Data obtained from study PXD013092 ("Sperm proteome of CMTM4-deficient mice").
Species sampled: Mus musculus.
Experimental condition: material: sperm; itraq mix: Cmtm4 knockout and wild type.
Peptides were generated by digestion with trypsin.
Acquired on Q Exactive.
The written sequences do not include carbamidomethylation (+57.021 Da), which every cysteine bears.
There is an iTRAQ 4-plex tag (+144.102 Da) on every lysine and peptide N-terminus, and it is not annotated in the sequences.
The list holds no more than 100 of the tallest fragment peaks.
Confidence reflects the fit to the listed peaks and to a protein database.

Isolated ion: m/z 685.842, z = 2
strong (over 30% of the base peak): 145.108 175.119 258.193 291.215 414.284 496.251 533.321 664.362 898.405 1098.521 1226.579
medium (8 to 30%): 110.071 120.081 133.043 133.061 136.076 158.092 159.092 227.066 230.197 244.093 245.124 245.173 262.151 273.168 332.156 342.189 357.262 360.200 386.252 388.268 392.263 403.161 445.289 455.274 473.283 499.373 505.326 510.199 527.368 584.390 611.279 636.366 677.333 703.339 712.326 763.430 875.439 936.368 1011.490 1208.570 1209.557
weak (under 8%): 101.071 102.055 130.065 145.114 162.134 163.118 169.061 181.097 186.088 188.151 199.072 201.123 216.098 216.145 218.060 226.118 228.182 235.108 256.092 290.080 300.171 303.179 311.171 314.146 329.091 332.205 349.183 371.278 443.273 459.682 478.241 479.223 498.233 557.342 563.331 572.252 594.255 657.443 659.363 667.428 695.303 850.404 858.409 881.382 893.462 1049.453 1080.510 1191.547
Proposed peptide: QSIWTDFSSR, probability 0.99
PTMs: only the fixed ones | Theoretical neutral mass: 1369.6748 Da | Explained intensity: 47% | Backbone bonds with an ion: 9 of 9 | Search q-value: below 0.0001 | Precursor neutral mass: 1369.669 Da
Peaks accounted for: imm Q at 101.07, imm F at 120.08, whole tag at 145.11, y(1)-NH3 at 158.09, imm W at 159.09, y(1) at 175.12, internal SI at 201.12, internal FS at 235.11, y(2)-NH3 at 245.12, a(1) at 245.17, y(2) at 262.15, b(1) at 273.17, internal IW at 300.17, y(3)-NH3 at 332.16, a(2) at 332.21, b(2)-H2O at 342.19, y(3) at 349.18, b(2) at 360.20, internal WTD at 403.16, a(3) at 445.29, b(3)-H2O at 455.27, b(3) at 473.28, y(4)-H2O at 478.24, y(4)-NH3 at 479.22, y(4) at 496.25, y(5)-NH3 at 594.26, y(5) at 611.28, b(4) at 659.36, parent-NH3^2 at 677.33, y(6)-NH3 at 695.30, y(6) at 712.33, b(6)-NH3 at 858.41, b(6) at 875.44, y(7)-NH3 at 881.38, y(7) at 898.41, y(8) at 1011.49, y(9)-H2O at 1080.51, y(9) at 1098.52